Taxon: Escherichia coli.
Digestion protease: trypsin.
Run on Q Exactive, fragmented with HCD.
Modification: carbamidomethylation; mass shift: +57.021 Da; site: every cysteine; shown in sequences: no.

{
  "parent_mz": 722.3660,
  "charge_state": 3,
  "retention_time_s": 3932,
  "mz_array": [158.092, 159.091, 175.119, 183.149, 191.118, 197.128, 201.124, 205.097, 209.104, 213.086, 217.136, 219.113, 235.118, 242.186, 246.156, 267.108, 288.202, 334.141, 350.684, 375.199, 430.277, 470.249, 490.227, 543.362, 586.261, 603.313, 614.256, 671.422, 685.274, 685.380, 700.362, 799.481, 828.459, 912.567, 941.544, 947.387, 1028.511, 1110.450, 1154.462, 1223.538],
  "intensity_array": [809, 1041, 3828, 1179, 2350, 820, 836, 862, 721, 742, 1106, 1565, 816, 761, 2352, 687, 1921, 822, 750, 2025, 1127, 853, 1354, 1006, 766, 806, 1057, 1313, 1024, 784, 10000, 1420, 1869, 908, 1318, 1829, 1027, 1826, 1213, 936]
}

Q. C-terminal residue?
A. Arginine, written R.

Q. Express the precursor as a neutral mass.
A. 2164.076 Da. Working: subtract the proton mass 1.00728 from the m/z, then multiply by 3.

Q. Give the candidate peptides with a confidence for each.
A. MLDEPHECAAVLQQIAAIR
Conf.: very high, 99%

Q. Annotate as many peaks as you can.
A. {"158.092": "y_1-NH3", "175.119": "y_1", "217.136": "a_2", "288.202": "y_2", "430.277": "y_4", "543.362": "y_5", "586.261": "b_5", "671.422": "y_6", "799.481": "y_7", "912.567": "y_8", "1154.462": "b_10"}
Further peaks fit a co-eluting peptide: AFEEHAFDYLLKPIDEAR/3 at m/z 722.03, with b_2 219.113, y_2 246.156, y_3 375.199, y_4 490.227, y_5 603.313, b_5 614.256, y_6 700.362, y_7 828.459, y_8 941.544, b_8 947.387, b_9 1110.450, b_10 1223.538